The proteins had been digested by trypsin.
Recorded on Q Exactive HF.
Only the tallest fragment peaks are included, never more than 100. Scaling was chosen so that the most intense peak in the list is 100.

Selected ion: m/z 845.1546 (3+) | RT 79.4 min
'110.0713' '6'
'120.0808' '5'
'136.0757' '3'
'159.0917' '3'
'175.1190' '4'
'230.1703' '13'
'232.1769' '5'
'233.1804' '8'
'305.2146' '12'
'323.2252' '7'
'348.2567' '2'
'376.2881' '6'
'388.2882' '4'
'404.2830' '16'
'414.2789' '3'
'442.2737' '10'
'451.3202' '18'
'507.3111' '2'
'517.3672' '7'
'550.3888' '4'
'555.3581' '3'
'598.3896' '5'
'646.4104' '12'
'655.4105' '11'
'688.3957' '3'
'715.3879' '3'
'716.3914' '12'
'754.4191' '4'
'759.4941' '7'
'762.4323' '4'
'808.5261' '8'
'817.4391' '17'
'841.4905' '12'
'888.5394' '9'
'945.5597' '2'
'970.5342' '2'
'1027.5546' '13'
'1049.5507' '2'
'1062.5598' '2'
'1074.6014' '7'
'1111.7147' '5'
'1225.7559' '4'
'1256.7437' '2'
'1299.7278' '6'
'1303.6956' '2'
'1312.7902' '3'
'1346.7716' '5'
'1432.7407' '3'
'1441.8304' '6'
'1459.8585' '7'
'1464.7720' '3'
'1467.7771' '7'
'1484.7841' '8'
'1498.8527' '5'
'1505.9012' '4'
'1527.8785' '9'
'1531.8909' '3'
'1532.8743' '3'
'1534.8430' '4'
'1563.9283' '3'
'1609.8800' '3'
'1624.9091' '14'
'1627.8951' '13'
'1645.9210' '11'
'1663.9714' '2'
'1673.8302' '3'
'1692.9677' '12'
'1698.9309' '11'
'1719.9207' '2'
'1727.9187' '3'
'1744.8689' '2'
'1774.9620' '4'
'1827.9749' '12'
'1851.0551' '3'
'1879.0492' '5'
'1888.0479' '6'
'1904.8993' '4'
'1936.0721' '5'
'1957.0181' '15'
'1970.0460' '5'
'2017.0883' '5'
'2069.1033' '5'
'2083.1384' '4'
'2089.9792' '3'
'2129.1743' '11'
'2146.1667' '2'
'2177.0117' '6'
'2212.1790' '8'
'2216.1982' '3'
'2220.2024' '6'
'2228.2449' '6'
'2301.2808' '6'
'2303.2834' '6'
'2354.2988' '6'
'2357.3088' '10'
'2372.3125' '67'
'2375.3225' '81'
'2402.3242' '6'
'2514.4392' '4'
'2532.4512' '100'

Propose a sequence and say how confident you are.
[TMTpro]-VLELEGEK[TMTpro]GEWGFK[TMTpro]
Probability correct: 0.99

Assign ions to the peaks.
- 120.0808: imm F
- 159.0917: imm W
- 305.2146: tag ion
- 376.2881: a(1)
- 404.2830: b(1)
- 451.3202: y(1)
- 517.3672: b(2)
- 598.3896: y(2)
- 646.4104: b(3)
- 655.4105: y(3)
- 759.4941: b(4)
- 841.4905: y(4)
- 888.5394: b(5)
- 945.5597: b(6)
- 970.5342: y(5)
- 1027.5546: y(6)
- 1074.6014: b(7)
- 1459.8585: y(7)
- 1563.9283: b(9)
- 1645.9210: y(9)
- 1692.9677: b(10)
- 1774.9620: y(10)
- 1851.0551: a(11)
- 1879.0492: b(11)
- 1888.0479: y(11)
- 1936.0721: b(12)
- 2017.0883: y(12)
- 2083.1384: b(13)

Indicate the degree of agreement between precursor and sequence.
Calculated m/z 845.1543 implies an error of +0.4 ppm.

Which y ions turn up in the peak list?
y1, y2, y3, y4, y5, y6, y7, y9, y10, y11 and y12.

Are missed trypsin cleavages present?
Missed sites: 1, after K8.

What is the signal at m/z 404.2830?
m/z 404.2830 corresponds to b(1), i.e. the first residue (V), charge 1+.